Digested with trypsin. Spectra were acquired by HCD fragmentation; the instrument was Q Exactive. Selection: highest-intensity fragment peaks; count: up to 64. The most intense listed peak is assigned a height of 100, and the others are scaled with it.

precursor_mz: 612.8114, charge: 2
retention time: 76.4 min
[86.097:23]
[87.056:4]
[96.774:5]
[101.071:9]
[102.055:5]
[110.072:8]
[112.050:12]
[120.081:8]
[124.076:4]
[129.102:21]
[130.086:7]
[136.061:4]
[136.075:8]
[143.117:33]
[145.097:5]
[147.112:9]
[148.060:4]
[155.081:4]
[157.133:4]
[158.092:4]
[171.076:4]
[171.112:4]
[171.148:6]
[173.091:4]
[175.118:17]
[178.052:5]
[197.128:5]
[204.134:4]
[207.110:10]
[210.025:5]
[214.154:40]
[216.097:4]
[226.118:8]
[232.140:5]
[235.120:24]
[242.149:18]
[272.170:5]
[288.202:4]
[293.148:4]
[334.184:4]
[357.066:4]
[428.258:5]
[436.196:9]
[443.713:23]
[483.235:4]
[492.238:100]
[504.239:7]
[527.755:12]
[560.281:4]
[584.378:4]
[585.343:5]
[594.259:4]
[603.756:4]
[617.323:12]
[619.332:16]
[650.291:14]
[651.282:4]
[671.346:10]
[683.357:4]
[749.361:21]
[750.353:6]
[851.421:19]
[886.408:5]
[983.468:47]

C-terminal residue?
Arginine, symbol R.

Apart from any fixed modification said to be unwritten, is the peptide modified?
Yes; carbamidomethylation on the N-terminus and carbamidomethylation on C8.

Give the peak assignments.
y1 175.118
y3 436.196
y5 650.291
y6 749.361
y7 886.408
y7++ 443.713
y8 983.468
y8++ 492.238
y9++ 527.755
b1 171.112
b2 242.149
y1-NH3 158.092
y8-H2O++ 483.235
a1 143.117
a2 214.154
int(PH) 235.120
int(PHV) 334.184
immonium L/I 86.097
immonium H 110.072

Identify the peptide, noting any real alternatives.
1) [+57.0215]-LAPHVVDC[+57.0215]TR 0.90